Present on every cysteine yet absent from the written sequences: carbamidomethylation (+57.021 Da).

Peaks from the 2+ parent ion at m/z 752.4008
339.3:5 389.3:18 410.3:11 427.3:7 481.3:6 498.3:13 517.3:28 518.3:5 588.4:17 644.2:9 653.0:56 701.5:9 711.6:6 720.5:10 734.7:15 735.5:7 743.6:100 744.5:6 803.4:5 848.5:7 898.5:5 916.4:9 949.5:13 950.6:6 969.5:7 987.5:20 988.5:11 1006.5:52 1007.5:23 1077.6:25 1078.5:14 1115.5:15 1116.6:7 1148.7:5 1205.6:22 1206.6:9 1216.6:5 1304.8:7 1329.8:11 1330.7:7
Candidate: AQVGAAGTM(+15.99)LAQTLR (prob. 99%)
Monoisotopic mass: 1502.7875 Da
Bond coverage: 13 of 14
Protein: Embryonal Fyn-associated substrate (Efs, Q64355)
Position in protein: 501-515
Organism: Mus musculus
Measured neutral mass: 1502.787 Da
Interpreted peaks:
| m/z | ion |
|---|---|
| 743.6 | p-H2O 2+ |
| 653.0 | y13 2+ |
| 1006.5 | y9 |
| 517.3 | y4 |
| 1077.6 | y10 |
| 1007.5 | y9 13C |
| 1205.6 | y12 |
| 987.5 | b11 |
| 389.3 | y3 |
| 588.4 | y5 |
| 1115.5 | b12 |
| 1078.5 | y10 13C |
| 949.5 | y8 |
| 498.3 | b6 |
| 988.5 | b11 13C |
| 410.3 | b5-NH3 |
| 1329.8 | b14 |
| 1206.6 | y12 13C |
| 701.5 | y6 |
| 916.4 | b10 |
| 848.5 | y7 |
| 1330.7 | b14 13C |
| 969.5 | b11-H2O |
| 427.3 | b5 |
| 1116.6 | b12 13C |
| 1304.8 | y13 |
| 950.6 | y8 13C |
| 481.3 | b6-NH3 |
| 339.3 | b4-NH3 |
| 518.3 | y4 13C |
| 1216.6 | b13 |
| 803.4 | b9 |
| 1148.7 | y11 |
| 898.5 | b10-H2O |

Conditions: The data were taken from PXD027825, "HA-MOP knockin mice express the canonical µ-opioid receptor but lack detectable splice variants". The material is from Mus musculus. Protein digestion was performed with trypsin. For these measurements the instrument was LTQ Orbitrap Velos and fragmentation was done by CID. Fragment masses are of low resolution, good to about 0.5 m/z.